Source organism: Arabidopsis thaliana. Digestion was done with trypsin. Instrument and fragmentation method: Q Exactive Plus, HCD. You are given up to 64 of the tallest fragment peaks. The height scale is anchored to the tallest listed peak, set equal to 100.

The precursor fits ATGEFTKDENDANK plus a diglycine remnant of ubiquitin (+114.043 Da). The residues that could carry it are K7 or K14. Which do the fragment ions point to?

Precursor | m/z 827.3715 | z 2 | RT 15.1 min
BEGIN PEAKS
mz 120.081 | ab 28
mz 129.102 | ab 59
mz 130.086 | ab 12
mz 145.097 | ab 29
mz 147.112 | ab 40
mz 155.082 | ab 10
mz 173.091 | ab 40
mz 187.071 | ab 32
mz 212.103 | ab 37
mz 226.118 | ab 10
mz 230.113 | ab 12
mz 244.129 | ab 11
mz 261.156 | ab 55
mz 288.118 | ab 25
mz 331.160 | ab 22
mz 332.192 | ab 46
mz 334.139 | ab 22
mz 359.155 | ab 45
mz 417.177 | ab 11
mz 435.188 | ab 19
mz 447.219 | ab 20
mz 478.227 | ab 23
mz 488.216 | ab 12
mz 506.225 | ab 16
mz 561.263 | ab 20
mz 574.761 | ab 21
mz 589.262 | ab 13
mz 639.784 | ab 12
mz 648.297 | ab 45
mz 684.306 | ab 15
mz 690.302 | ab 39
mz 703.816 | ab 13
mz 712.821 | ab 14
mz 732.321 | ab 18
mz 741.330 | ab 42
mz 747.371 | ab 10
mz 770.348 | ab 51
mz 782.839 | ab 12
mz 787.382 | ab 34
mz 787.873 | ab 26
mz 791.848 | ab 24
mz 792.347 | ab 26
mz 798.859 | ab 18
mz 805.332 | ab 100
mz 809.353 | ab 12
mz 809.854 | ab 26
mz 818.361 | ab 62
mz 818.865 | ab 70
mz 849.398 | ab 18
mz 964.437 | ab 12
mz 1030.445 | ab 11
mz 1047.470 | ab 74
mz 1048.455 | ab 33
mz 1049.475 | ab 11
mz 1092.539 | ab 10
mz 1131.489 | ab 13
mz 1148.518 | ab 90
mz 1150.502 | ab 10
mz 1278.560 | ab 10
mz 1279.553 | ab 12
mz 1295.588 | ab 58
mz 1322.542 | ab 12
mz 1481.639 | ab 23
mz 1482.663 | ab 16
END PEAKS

ion(s): y1+ at 147.112, y3+ at 332.192 and y7+ at 805.332 | fits: K7 | does not fit: K14. The answer is K7, corresponding to ATGEFTK(+114.04)DENDANK.

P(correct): 99%
Fragment assignments: 805.332 is y7+; 1148.518 is y9+; 1047.470 is y8+; 818.865 is parent-NH3++; 818.361 is parent-H2O++; 129.102 is y1-H2O+; 1295.588 is y10+; 261.156 is y2+; 332.192 is y3+; 648.297 is y10++; 359.155 is b4+; 741.330 is y12++; 147.112 is y1+; 173.091 is b2+; 690.302 is y6+; 212.103 is b3-H2O+; 187.071 is int GE; 145.097 is a2+; 120.081 is F immonium; 792.347 is y13++ M+1; 288.118 is int TGE; 791.848 is y13++; 478.227 is a5+; 1481.639 is y12+; 334.139 is int GEF; 331.160 is a4+; 574.761 is y9++; 561.263 is y5+; 447.219 is y4+; 435.188 is int TGEF; 732.321 is y12-H2O++; 849.398 is b7+; 506.225 is b5+; 712.821 is y11++; 703.816 is y11-H2O++; 589.262 is b6-H2O+; 1131.489 is y9-NH3+; 1322.542 is b11+; 1279.553 is y10-NH3+ M+1; 488.216 is b5-H2O+; 782.839 is y13-H2O++; 230.113 is b3+; 639.784 is y10-NH3++; 964.437 is b8+; 130.086 is y1-NH3+; 244.129 is y2-NH3+; 1030.445 is y8-NH3+; 155.082 is b2-H2O+; 1278.560 is y10-NH3+